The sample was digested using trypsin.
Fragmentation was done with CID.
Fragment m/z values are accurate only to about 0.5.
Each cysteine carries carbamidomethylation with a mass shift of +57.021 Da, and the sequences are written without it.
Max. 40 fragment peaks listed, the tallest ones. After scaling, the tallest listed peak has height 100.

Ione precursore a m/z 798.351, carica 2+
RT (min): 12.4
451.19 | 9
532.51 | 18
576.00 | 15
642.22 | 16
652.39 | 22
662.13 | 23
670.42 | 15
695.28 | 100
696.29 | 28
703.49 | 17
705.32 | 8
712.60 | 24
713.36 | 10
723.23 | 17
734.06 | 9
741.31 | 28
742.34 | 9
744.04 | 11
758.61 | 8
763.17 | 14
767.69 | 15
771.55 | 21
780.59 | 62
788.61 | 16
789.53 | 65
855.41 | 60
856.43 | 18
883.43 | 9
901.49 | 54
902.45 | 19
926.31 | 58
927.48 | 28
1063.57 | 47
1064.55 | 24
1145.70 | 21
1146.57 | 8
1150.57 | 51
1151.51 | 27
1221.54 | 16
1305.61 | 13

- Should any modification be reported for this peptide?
  No modifications to list.

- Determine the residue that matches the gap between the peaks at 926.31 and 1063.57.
  The gap equals 137.26 and corresponds to histidine (H), which has a residue mass of 137.06.

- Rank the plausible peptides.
  ATTTASHACPFCSGK [very strong]

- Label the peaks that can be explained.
  451.19: y4, 695.28: y6 +PF, 855.41: y7 +C, 926.31: y8 +A, 1063.57: y9 +H, 532.51: y9(2+), 1150.57: y10 +S, 576.00: y10(2+), 1221.54: y11 +A, 662.13: y12(2+) +T, 712.60: y13(2+) +T, 763.17: y14(2+) +T, 670.42: b7, 741.31: b8 +A, 901.49: b9 +C, 1145.70: b11 +PF, 1305.61: b12 +C, 652.39: b7-H2O, 883.43: b9-H2O, 789.53: precursor-H2O(2+), 696.29: y6+i, 742.34: b8+i, 856.43: y7+i, 902.45: b9+i, 927.48: y8+i, 1064.55: y9+i, 1146.57: b11+i, 1151.51: y10+i